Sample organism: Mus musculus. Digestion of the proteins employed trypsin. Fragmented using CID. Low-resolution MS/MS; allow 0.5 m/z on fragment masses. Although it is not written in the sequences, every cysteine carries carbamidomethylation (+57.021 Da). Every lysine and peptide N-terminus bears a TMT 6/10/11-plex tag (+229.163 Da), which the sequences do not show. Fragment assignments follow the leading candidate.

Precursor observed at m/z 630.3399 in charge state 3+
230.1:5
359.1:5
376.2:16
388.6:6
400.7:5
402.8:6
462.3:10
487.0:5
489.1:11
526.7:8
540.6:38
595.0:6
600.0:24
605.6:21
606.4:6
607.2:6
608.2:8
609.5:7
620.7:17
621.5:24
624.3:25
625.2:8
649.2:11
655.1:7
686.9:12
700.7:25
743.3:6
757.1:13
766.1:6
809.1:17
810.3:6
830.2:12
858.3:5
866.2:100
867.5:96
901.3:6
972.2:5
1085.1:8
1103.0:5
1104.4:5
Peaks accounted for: 376.2 y1 | 489.1 y2 | 649.2 y3 | 809.1 y4 | 1085.1 y6 | 402.8 b3^2 | 540.6 b5^2 | 620.7 b6^2 | 700.7 b7^2 | 757.1 b8^2 | 359.1 y1-17 | 624.3 precursor-18^3 | 810.3 y4 M+1
Sequences that fit:
#1 KGCFECCIK (prob. 99%)
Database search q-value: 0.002
Source protein: Neuronal membrane glycoprotein M6-a (Gpm6a, P35802)
Protein's organism: Mus musculus
Residues whose order the peaks leave open: K1-C3, F4-E5